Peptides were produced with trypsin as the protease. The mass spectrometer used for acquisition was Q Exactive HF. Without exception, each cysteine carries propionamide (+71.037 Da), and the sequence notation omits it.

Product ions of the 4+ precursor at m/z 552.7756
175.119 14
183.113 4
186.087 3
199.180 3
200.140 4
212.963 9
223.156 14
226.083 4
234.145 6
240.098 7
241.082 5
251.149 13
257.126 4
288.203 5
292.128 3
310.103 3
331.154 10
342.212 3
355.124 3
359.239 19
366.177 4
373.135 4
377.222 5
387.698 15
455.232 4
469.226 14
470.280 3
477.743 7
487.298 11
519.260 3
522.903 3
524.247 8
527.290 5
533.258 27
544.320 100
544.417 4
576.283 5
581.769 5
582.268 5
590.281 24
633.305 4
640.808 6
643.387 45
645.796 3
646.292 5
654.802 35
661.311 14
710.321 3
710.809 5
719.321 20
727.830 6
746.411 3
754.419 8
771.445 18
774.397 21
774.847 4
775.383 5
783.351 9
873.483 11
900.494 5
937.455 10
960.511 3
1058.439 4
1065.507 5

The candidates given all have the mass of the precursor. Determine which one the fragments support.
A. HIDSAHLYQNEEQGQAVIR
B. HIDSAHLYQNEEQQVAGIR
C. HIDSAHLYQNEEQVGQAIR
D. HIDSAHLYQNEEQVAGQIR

Option C. In terms of matched b and y ions, the counts are 20 for A, 20 for B, 23 for C and 21 for D.

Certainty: near certain, 99%
Interpreted peaks: {"y5": 544.320, "y6": 643.387, "b11++": 654.802, "b9++": 533.258, "b10++": 590.281, "b7": 774.397, "b12++": 719.321, "y3": 359.239, "y7": 771.445, "b7++": 387.698, "b6": 661.311, "y1": 175.119, "a2": 223.156, "b8++": 469.226, "b2": 251.149, "y4": 487.298, "b6++": 331.154, "b8": 937.455, "b13++": 783.351, "y7-NH3": 754.419, "b5": 524.247, "b12-NH3++": 710.809, "y2": 288.203, "b9": 1065.507, "b10-NH3++ isotope": 582.268, "b11-NH3++": 646.292, "y5-NH3": 527.290, "b10-NH3++": 581.769, "y8": 900.494, "b13-NH3++": 774.847, "b3": 366.177, "a6": 633.305, "int. GQA": 257.126, "int. NEE": 373.135, "int. GQ": 186.087, "int. YQ": 292.128, "y3-NH3": 342.212, "int. NEE-H2O": 355.124, "b11-H2O++": 645.796, "b12-H2O++": 710.321}